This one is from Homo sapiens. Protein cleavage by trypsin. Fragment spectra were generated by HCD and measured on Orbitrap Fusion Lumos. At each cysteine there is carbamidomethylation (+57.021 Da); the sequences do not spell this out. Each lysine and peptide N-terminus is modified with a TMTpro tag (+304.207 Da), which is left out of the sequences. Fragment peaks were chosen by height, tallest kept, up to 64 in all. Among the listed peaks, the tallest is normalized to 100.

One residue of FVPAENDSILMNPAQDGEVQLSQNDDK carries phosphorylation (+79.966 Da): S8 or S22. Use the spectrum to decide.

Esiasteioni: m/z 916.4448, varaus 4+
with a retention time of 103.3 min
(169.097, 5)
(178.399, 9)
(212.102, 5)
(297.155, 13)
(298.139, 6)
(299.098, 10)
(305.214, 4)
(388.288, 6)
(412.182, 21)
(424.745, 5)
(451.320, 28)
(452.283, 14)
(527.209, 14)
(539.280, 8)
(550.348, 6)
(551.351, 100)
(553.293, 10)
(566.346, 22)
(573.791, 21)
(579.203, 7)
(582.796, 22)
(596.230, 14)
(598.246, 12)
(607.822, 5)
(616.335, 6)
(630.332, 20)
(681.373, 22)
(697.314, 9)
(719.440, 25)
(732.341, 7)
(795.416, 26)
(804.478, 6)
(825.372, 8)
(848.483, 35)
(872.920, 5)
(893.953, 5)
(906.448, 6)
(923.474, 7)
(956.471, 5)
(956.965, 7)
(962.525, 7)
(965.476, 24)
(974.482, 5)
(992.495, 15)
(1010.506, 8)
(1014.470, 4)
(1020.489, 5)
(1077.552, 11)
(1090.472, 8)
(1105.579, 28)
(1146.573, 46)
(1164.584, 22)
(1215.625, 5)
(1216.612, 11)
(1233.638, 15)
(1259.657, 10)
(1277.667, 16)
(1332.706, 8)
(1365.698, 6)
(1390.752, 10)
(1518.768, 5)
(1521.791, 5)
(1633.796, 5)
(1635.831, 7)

ion(s): b8 at 1164.584, b9 at 1277.667 and b10 at 1390.752 | fits: S22 | does not fit: S8. Site = S22; peptide = FVPAENDSILMNPAQDGEVQLS(ph)QNDDK.

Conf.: 0.99
Assigned peaks: [(169.097, "int PA"), (212.102, "int NP"), (297.155, "int PAQ"), (298.139, "int PAE"), (305.214, "whole tag"), (412.182, "int PAEN"), (451.320, "y1"), (452.283, "b1"), (527.209, "int PAEND"), (551.351, "b2"), (553.293, "y7-H3PO4 2+"), (566.346, "y2"), (598.246, "int PAQDGE"), (681.373, "y3"), (719.440, "b4"), (795.416, "y4"), (848.483, "b5"), (906.448, "y5-NH3"), (923.474, "y5"), (962.525, "b6"), (965.476, "y15-H3PO4 2+"), (992.495, "y6-H3PO4"), (1014.470, "y15 2+"), (1077.552, "b7"), (1090.472, "y6"), (1105.579, "y7-H3PO4"), (1146.573, "b8-H2O"), (1164.584, "b8"), (1233.638, "y8-H3PO4"), (1259.657, "b9-H2O"), (1277.667, "b9"), (1332.706, "y9-H3PO4"), (1390.752, "b10"), (1518.768, "y11-H3PO4"), (1521.791, "b11"), (1633.796, "y12-H3PO4"), (1635.831, "b12")]